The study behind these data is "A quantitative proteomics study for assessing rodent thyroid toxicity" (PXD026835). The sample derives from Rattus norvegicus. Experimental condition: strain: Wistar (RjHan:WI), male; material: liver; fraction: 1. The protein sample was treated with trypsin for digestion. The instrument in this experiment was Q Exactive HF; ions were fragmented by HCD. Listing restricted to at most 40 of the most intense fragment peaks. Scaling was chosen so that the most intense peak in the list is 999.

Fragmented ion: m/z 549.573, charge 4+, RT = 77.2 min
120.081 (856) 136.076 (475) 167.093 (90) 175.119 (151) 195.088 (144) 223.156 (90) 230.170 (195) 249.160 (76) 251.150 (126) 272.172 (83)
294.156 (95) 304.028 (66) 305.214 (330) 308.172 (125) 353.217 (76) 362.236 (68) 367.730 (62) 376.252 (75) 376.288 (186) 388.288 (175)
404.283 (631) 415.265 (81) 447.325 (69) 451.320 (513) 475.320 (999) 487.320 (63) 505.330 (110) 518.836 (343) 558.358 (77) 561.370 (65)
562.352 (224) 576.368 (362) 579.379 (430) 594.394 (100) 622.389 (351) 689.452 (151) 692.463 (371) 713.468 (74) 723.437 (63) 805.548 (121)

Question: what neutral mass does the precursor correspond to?
Taking the proton mass 1.00728 off the m/z and then multiplying by 4 gives 2194.263 Da.

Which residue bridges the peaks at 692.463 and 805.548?
Between the peaks lies a gap of 113.085, matching leucine or isoleucine (L/I), for which the residue mass is 113.084.

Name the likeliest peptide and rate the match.
[+304.2071]-VAFTGSTEVGHLIQK[+304.2071] - very high, 99%

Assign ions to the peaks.
120.081: imm F; 167.093: int(GH-CO); 195.088: int(GH); 223.156: int(HL-CO); 251.150: int(HL); 294.156: int(VGH); 305.214: cleaved tag; 308.172: int(GHL); 376.288: a1; 404.283: b1; 447.325: a2; 451.320: y1; 475.320: b2; 561.370: y2-H2O; 562.352: y2-NH3; 579.379: y2; 594.394: a3; 622.389: b3; 692.463: y3; 723.437: b4; 805.548: y4

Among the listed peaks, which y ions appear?
y1, y2, y3 and y4.

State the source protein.
Aldehyde dehydrogenase X, mitochondrial (Aldh1b1, Q66HF8), residues 260 to 274.